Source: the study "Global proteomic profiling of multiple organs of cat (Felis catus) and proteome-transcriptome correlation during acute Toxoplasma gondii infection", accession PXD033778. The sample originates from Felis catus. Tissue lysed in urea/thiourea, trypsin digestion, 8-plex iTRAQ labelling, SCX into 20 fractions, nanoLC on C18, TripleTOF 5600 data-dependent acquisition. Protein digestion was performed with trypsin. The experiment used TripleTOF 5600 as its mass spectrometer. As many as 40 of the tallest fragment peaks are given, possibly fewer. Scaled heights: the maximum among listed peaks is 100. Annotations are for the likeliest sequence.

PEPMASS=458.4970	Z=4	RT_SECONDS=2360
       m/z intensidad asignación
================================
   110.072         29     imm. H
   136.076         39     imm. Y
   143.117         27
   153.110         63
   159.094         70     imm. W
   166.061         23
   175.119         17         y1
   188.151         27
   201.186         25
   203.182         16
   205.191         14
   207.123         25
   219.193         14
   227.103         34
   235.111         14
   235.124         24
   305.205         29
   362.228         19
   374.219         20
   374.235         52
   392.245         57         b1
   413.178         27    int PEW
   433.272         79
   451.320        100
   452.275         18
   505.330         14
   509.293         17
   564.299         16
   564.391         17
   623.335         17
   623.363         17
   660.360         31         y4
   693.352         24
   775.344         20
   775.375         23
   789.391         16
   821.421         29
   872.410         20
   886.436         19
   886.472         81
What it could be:
1. [+304.2054]-SVGYPHPEWIWR | 75%